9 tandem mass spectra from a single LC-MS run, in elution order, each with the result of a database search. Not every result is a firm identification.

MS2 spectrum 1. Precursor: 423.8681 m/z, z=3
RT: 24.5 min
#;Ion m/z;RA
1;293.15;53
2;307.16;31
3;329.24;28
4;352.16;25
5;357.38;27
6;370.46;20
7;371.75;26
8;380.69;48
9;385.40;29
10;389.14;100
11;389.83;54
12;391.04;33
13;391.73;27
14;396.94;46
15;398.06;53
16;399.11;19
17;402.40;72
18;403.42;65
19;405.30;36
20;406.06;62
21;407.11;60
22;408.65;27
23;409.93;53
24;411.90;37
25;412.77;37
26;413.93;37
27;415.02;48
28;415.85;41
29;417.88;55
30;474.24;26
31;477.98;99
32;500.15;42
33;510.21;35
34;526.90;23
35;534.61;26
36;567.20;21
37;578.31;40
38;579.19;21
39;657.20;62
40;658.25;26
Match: (cam)-GRNDLM(ox)EYAK
Certainty: 0.60
Close rivals: GRND(cam)LM(ox)EYAK, probability 0.15; none of these, probability 0.25
Annotation, assuming the first: 657.20 (y5) | 417.88 (precursor-H2O^3) | 380.69 (b6^2) | 500.15 (b4 or y8^2) | 578.31 (y9^2) | 510.21 (y4) | 307.16 (b5^2) | 329.24 (y5^2) | 371.75 (b6-H2O^2) | 658.25 (y5+i) | 526.90 (b8^2)

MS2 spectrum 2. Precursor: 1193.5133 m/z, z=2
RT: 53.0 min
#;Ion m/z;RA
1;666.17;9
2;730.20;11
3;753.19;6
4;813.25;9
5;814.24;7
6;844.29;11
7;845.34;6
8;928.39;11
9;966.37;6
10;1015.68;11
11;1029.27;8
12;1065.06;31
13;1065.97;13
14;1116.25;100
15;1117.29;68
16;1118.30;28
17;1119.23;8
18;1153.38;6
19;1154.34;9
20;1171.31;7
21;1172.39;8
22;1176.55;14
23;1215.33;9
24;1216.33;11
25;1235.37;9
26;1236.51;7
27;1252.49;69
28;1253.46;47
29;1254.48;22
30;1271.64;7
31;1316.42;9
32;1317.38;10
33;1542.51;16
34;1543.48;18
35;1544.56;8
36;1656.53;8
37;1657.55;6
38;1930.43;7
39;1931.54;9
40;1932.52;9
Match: (cam)-TVVVNC(cam)NPETVSTDFDEC(cam)DK
Certainty: 0.70
Close rivals: none of these, probability 0.30
Annotation: 1116.25 (y9) | 1252.49 (b11-H2O) | 1117.29 (y9+i) | 1253.46 (b11-H2O+i) | 1065.06 (y18^2) | 1543.48 (y13+i) | 1542.51 (y13) | 1015.68 (y17^2) | 844.29 (b7) | 928.39 (y7) | 730.20 (b6) | 1317.38 (y11+i) | 1215.33 (y10) | 1316.42 (y11) | 813.25 (y6) | 1154.34 (b10-NH3) | 666.17 (y5) | 1656.53 (y14) | 1029.27 (y8) | 1171.31 (b10) | 1153.38 (b10-H2O) | 845.34 (b7+i) | 1657.55 (y14+i) | 966.37 (y16^2)

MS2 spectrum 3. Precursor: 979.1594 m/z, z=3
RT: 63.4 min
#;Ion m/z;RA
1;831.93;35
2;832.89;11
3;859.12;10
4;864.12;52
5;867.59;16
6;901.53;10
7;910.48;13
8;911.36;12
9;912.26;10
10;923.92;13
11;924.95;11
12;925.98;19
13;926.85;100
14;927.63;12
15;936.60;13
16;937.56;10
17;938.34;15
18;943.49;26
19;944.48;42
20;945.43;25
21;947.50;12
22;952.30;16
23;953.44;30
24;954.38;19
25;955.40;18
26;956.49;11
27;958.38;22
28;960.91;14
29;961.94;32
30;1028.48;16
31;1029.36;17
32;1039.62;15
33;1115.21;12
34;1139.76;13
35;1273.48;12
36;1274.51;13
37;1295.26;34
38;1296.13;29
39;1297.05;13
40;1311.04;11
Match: (cam)-KNHEEEVQGLEAQIASSGLTVEVDAPK
Certainty: 0.25
Close rivals: KNH(cam)EEEVQGLEAQIASSGLTVEVDAPK, probability 0.05; none of these, probability 0.70
Annotation, assuming the first: 831.93 (b14^2) | 867.59 (b15^2) | 1028.48 (y10) | 1039.62 (b19^2) | 1139.76 (b21^2) | 1273.48 (y13) | 1311.04 (b24^2)

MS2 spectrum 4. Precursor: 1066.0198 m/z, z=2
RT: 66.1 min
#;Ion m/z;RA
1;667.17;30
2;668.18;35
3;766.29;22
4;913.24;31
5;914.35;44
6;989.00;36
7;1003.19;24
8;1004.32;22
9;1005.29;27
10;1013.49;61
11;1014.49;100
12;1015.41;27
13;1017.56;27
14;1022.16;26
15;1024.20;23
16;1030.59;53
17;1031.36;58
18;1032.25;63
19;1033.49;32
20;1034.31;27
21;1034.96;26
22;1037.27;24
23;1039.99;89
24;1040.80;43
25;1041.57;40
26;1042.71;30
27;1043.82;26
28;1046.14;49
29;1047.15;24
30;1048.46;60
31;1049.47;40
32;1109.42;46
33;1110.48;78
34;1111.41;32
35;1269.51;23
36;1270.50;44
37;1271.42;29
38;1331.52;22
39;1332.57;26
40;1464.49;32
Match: TGIQ(deam)TSC(cam)LC(cam)PVFVNTGFTK
Certainty: 0.40
Close rivals: TGIQTSC(cam)LC(cam)PVFVN(deam)TGFTK, probability 0.10; TGIQTSC(cam)LC(cam)PVFVNTGFTK picked at isotope +1, probability 0.05; none of these, probability 0.45
Annotation, assuming the first: 1109.42 (y10) | 1464.49 (b13) | 913.24 (y8) | 667.17 (y6) | 1005.29 (b9-NH3) | 1022.16 (b9) | 1269.51 (y11) | 766.29 (y7)

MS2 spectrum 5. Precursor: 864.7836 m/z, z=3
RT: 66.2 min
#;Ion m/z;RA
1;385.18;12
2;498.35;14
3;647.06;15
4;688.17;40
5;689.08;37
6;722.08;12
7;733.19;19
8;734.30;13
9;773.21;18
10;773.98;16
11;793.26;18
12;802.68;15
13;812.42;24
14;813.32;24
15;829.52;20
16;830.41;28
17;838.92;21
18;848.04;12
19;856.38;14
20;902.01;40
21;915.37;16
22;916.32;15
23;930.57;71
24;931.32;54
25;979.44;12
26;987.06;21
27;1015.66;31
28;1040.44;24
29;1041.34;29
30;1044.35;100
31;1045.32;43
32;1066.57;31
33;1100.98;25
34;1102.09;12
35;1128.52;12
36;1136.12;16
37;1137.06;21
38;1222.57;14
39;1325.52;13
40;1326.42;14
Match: SAYALGGLGSGIC(cam)PNKE(cam)TLIDLGTK
Certainty: 0.15
Close rivals: SAYALGGLGSGIC(cam)PNKETLID(cam)LGTK, probability 0.15; SAYALGGLGSGIC(cam)PNK(cam)ETLIDLGTK, probability 0.05; none of these, probability 0.65
Annotation, assuming the first: 1044.35 (y20^2) | 930.57 (y17^2) | 902.01 (y16^2) | 1015.66 (y19^2) | 1100.98 (y21^2) | 812.42 (y23^3) | 987.06 (y18^2) | 733.19 (b8)

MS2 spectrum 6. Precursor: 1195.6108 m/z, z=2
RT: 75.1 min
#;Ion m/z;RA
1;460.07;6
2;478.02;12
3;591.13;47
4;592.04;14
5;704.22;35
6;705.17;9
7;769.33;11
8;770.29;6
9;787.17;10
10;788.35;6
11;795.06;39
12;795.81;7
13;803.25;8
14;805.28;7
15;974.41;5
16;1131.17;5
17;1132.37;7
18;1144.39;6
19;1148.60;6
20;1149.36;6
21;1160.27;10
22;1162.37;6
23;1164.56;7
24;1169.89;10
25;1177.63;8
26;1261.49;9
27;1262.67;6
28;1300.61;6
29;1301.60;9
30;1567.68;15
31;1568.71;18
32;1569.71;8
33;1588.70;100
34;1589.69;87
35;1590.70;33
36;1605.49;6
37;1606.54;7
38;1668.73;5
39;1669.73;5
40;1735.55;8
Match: (cam)-SEVTFTTPAVYIYTSGTTGLPK
Certainty: 0.35
Close rivals: none of these, probability 0.65
Annotation: 704.22 (b6-H2O) | 1568.71 (y15+i) | 1567.68 (y15) | 705.17 (b6-H2O+i) | 805.28 (b7-H2O) | 1300.61 (y12) | 974.41 (b9-NH3) | 1669.73 (y16+i) | 1668.73 (y16)

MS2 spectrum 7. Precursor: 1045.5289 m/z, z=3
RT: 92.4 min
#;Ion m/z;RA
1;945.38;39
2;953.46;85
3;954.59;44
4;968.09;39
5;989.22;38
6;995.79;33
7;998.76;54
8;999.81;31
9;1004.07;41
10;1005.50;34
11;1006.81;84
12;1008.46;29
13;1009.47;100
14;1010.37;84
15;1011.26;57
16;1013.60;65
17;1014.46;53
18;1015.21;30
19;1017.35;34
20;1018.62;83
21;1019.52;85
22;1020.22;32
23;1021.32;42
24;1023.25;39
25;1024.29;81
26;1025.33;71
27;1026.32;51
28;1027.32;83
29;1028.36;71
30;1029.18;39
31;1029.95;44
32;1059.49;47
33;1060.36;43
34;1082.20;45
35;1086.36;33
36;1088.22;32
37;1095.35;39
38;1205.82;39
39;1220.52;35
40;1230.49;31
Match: (cam)-YQALGAELNVLPFC(cam)SQFIPMEVINAPR
Certainty: 0.40
Close rivals: none of these, probability 0.60
Annotation: 953.46 (y16^2) | 998.76 (b17^2) | 1008.46 (y9-H2O)

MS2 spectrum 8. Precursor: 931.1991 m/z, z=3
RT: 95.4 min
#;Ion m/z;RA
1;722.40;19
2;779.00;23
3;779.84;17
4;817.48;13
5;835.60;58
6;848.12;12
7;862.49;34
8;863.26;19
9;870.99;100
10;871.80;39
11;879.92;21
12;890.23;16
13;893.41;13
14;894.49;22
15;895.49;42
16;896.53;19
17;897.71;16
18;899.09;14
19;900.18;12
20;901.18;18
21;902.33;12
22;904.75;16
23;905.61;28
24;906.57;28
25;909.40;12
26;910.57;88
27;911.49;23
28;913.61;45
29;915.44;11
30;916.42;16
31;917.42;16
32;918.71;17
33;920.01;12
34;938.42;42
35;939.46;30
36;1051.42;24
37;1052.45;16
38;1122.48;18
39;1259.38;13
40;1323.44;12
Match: (cam)-FRLQNPDLDSEALLALPLLQLVQK
Certainty: 0.25
Close rivals: FRLQNPDLD(cam)SEALLALPLLQLVQK, probability 0.05; none of these, probability 0.70
Annotation, assuming the first: 870.99 (b15^2) | 835.60 (b14^2) | 938.42 (y8) | 939.46 (y8+i) | 1051.42 (y9) | 779.00 (b13^2) | 722.40 (b12^2) | 1122.48 (y10) | 1052.45 (y9+i) | 1259.38 (b22^2) | 1323.44 (b23^2)

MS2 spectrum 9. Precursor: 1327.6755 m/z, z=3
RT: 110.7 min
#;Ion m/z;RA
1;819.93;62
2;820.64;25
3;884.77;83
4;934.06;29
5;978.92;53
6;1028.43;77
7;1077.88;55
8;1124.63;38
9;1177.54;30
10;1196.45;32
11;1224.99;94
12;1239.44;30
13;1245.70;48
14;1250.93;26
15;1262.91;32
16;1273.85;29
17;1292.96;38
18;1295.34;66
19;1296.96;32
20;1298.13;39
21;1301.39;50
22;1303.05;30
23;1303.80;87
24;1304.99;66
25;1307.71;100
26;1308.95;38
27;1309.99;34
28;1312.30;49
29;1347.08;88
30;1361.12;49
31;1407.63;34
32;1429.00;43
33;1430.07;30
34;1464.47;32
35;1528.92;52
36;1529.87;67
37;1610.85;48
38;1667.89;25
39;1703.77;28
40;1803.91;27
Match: VFQSNANYAEN(deam)FIQSIVSTVEPALRQEATLVVGGDGR
Certainty: 0.70
Close rivals: VFQSNAN(deam)YAENFIQSIVSTVEPALRQEATLVVGGDGR, probability 0.10; none of these, probability 0.20
Annotation, assuming the first: 1303.80 (b24-H2O^2) | 1028.43 (y20^2) | 1077.88 (y21^2) | 1610.85 (y30^2) | 1245.70 (y35^3) | 1298.13 (y25^2) | 1124.63 (b10) | 1177.54 (y23^2) | 1239.44 (b11) | 934.06 (y18^2) | 1703.77 (y32^2) | 1803.91 (y34^2) | 1667.89 (y31^2)

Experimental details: Proteins were subjected to digestion with trypsin. The fragmentation method was CID. MS2 resolution: low (0.5 m/z tolerance).